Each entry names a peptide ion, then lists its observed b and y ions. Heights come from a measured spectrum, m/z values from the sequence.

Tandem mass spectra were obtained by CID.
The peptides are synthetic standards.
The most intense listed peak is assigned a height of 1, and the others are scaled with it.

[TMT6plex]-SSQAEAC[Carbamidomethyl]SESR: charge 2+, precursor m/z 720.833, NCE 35
262.15, 0.47 "y2"; 317.20, 0.11 "b1"; 355.15, 0.02 "y6^2";
391.19, 0.04 "y3"; 404.23, 0.13 "b2"; 478.23, 0.07 "y4";
532.29, 0.34 "b3"; 603.33, 0.41 "b4"; 638.26, 0.08 "y5";
709.29, 0.75 "y6"; 732.37, 0.62 "b5"; 803.41, 0.38 "b6";
838.34, 0.20 "y7"; 909.37, 0.27 "y8"; 963.44, 0.29 "b7";
1037.43, 0.10 "y9"; 1050.47, 0.14 "b8"; 1124.46, 0.39 "y10";
1179.51, 1.00 "b9"; 1266.55, 0.27 "b10"

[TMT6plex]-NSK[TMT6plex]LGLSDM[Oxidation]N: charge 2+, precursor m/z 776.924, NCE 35
344.21, 0.01 "b1"; 395.12, 0.01 "y3"; 479.81, 0.04 "b5^2";
536.35, 0.10 "b6^2"; 579.87, 0.06 "b7^2"; 637.38, 1.00 "b8^2";
710.90, 0.08 "b9^2"; 788.50, 0.03 "b3"; 901.59, 0.04 "b4";
958.61, 0.01 "b5"; 1071.69, 0.03 "b6"; 1158.72, 0.01 "b7";
1209.63, 0.01 "y9"; 1273.75, 0.01 "b8"

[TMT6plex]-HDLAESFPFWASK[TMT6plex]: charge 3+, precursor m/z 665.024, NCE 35
298.17, 0.02 "b3^2"; 333.69, 0.02 "b4^2"; 360.72, 0.03 "y4^2";
376.28, 0.17 "y1"; 398.21, 0.06 "b5^2"; 441.73, 0.10 "b6^2";
463.31, 0.65 "y2"; 482.26, 0.03 "b2"; 482.78, 0.48 "y6^2";
515.26, 0.07 "b7^2"; 534.34, 0.59 "y3"; 556.31, 0.04 "y7^2";
563.79, 0.14 "b8^2"; 595.34, 0.04 "b3"; 599.83, 0.02 "y8^2";
637.32, 0.45 "b9^2"; 720.42, 0.28 "y4"; 730.36, 0.67 "b10^2";
756.41, 0.01 "y11^2"; 765.88, 1.00 "b11^2"; 795.42, 0.06 "b5";
809.40, 0.28 "b12^2"; 867.49, 0.06 "y5"; 882.45, 0.05 "b6";
964.55, 0.28 "y6"; 1029.52, 0.39 "b7"; 1273.64, 0.04 "b9"

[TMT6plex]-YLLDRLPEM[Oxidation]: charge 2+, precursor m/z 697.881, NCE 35
392.15, 0.20 "y3"; 393.23, 0.30 "b1"; 445.77, 0.30 "b5^2";
502.31, 0.20 "b6^2"; 506.32, 0.20 "b2"; 615.36, 1.00 "b8^2";
619.40, 0.10 "b3"; 661.33, 0.50 "y5"; 734.43, 0.90 "b4";
889.44, 0.20 "y7"; 890.53, 0.10 "b5"; 1002.53, 0.30 "y8";
1003.61, 0.20 "b6"

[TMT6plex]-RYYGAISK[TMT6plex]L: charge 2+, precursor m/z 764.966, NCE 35
345.24, 0.07 "y4^2"; 385.21, 0.03 "b4^2"; 386.27, 0.43 "b1";
489.36, 0.22 "y2"; 490.80, 0.05 "y7^2"; 549.33, 0.08 "b2";
572.33, 0.01 "y8^2"; 576.39, 0.64 "y3"; 689.48, 0.25 "y4";
699.42, 0.92 "b8^2"; 712.40, 0.13 "b3"; 760.51, 0.01 "y5";
769.42, 0.05 "b4"; 817.53, 0.38 "y6"; 840.46, 0.18 "b5";
953.54, 0.30 "b6"; 980.60, 0.43 "y7"; 1040.57, 0.13 "b7";
1143.66, 1.00 "y8"

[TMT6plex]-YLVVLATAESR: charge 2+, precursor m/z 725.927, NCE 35
262.15, 0.36 "y2"; 374.20, 0.02 "y7^2"; 391.19, 0.02 "y3";
393.23, 0.54 "b1"; 462.23, 0.04 "y4"; 506.32, 0.61 "b2";
529.81, 0.03 "y10^2"; 563.28, 0.13 "y5"; 605.39, 0.75 "b3";
634.32, 0.31 "y6"; 704.45, 1.00 "b4"; 747.40, 0.39 "y7";
817.54, 0.53 "b5"; 846.47, 0.74 "y8"; 888.58, 0.42 "b6";
945.54, 0.72 "y9"; 989.62, 0.18 "b7"; 1058.62, 0.70 "y10";
1060.66, 0.07 "b8"; 1189.70, 0.41 "b9"; 1276.73, 0.06 "b10"

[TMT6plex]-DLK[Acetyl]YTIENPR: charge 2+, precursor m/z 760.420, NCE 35
272.17, 0.12 "y2"; 345.20, 0.68 "b1"; 386.21, 0.53 "y3";
446.73, 0.05 "y7^2"; 446.75, 0.04 "b5^2"; 458.28, 0.28 "b2";
515.26, 0.20 "y4"; 531.78, 0.03 "y8^2"; 588.32, 0.02 "y9^2";
624.84, 0.04 "b8^2"; 628.39, 0.85 "b3"; 673.36, 0.09 "b9^2";
729.39, 0.93 "y6"; 791.45, 0.45 "b4"; 892.50, 1.00 "b5";
1005.58, 0.30 "b6"; 1062.56, 0.54 "y8"; 1134.62, 0.98 "b7";
1175.64, 0.69 "y9"; 1248.67, 0.47 "b8"; 1345.72, 0.10 "b9"

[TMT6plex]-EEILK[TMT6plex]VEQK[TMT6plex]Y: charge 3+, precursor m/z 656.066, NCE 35
359.21, 0.21 "b1"; 488.26, 0.45 "b2"; 536.34, 0.80 "b5^2";
539.34, 0.25 "y2"; 585.88, 0.50 "b6^2"; 601.34, 1.00 "b3";
626.89, 0.28 "y6^2"; 667.40, 0.38 "y3"; 683.43, 0.33 "y7^2";
714.42, 0.59 "b4"; 739.97, 0.59 "y8^2"; 796.44, 0.36 "y4";
804.49, 0.65 "y9^2"; 895.51, 0.63 "y5"; 1071.68, 0.05 "b5";
1170.75, 0.05 "b6"; 1252.77, 0.02 "y6"; 1299.79, 0.03 "b7";
1427.85, 0.02 "b8"

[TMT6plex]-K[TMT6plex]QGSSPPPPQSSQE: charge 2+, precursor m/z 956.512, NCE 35
570.84, 0.10 "b7^2"; 578.24, 0.01 "y5"; 587.43, 0.13 "b1";
619.37, 0.11 "b8^2"; 667.90, 0.07 "b9^2"; 675.29, 0.22 "y6";
715.49, 0.12 "b2"; 731.92, 0.48 "b10^2"; 772.51, 1.00 "b3";
775.44, 0.30 "b11^2"; 818.96, 0.17 "b12^2"; 859.54, 0.35 "b4";
869.40, 0.74 "y8"; 882.99, 0.41 "b13^2"; 946.57, 0.65 "b5";
966.45, 0.71 "y9"; 1043.62, 0.13 "b6"; 1053.48, 0.06 "y10";
1140.68, 0.19 "b7"; 1197.54, 0.02 "y12"; 1237.73, 0.06 "b8";
1325.60, 0.04 "y13"; 1462.84, 0.04 "b10"; 1549.87, 0.02 "b11";
1636.91, 0.01 "b12"

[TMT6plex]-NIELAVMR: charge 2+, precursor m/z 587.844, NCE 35
175.12, 0.19 "y1"; 306.16, 0.10 "y2"; 344.21, 0.54 "b1";
405.23, 0.06 "y3"; 457.30, 0.39 "b2"; 476.26, 0.11 "y4";
699.42, 0.36 "b4"; 718.39, 0.32 "y6"; 770.46, 1.00 "b5";
831.48, 0.31 "y7"; 869.53, 0.94 "b6"; 1000.57, 0.36 "b7"

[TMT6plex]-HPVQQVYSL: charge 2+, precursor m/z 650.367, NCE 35
219.13, 0.02 "y2"; 346.21, 0.03 "b4^2"; 367.23, 0.09 "b1";
382.20, 0.06 "y3"; 410.24, 0.38 "b5^2"; 459.77, 1.00 "b6^2";
481.27, 0.02 "y4"; 541.30, 0.64 "b7^2"; 563.35, 0.13 "b3";
584.82, 0.25 "b8^2"; 609.32, 0.03 "y5"; 691.41, 0.09 "b4";
737.38, 0.04 "y6"; 819.47, 0.09 "b5"; 918.54, 0.27 "b6";
933.50, 0.07 "y8"; 1081.60, 0.03 "b7"

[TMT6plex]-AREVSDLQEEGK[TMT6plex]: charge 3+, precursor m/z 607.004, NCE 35
229.16, 0.02 "b2^2"; 293.68, 0.03 "b3^2"; 376.28, 0.05 "y1";
386.73, 0.04 "b5^2"; 433.30, 0.32 "y2"; 444.24, 1.00 "b6^2";
500.78, 0.09 "b7^2"; 562.34, 0.27 "y3"; 564.81, 0.44 "b8^2";
586.35, 0.03 "b3"; 629.34, 0.32 "b9^2"; 685.42, 0.03 "b4";
691.38, 0.25 "y4"; 693.86, 0.32 "b10^2"; 722.37, 0.04 "b11^2";
759.90, 0.01 "y11^2"; 819.44, 0.04 "y5"; 887.48, 0.06 "b6";
932.53, 0.30 "y6"; 1000.56, 0.05 "b7"; 1128.62, 0.03 "b8"

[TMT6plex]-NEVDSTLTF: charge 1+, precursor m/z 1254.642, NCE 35
473.26, 0.18 "b2"; 572.32, 0.18 "b3"; 687.35, 1.00 "b4";
774.38, 0.22 "b5"; 875.43, 0.47 "b6"; 988.51, 0.75 "b7";
1089.56, 0.63 "b8"

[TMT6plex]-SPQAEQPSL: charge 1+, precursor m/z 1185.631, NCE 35
542.31, 0.07 "b3"; 613.35, 0.10 "b4"; 742.39, 0.39 "b5";
869.44, 0.24 "y8"; 870.45, 1.00 "b6"; 967.50, 0.04 "b7";
1054.54, 0.09 "b8"